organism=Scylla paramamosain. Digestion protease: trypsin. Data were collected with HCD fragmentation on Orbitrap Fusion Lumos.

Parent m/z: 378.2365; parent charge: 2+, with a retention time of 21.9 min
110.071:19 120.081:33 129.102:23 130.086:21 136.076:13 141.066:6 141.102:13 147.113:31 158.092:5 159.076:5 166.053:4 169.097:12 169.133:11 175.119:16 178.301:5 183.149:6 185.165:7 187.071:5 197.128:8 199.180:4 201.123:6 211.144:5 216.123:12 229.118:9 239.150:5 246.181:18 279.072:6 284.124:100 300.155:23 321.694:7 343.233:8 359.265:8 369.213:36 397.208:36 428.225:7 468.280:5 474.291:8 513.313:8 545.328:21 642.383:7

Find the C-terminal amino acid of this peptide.
Lysine (K).

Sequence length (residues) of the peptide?
7 residues in total.

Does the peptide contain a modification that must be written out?
Modifications to report: none.

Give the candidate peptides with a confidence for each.
LPADLVK
Confidence: confident

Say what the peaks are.
147.11: y1 +K; 246.18: y2 +V; 359.27: y3 +L; 474.29: y4 +D; 545.33: y5 +A; 642.38: y6 +P; 321.69: y6^2; 211.14: b2 +LP; 397.21: b4 +AD; 129.10: y1-18; 130.09: y1-17; 183.15: a2; 369.21: a4; 284.12: internal PAD; 300.16: internal ADL

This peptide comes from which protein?
Phosphate/phosphite/phosphonate ABC transporter substrate-binding protein (O3P69_000063, A0AAW0UVZ1), residues 258 to 264.

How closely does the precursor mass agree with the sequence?
The calculated m/z is 378.2367, so the error is -0.6 ppm.

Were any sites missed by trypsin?
No, none.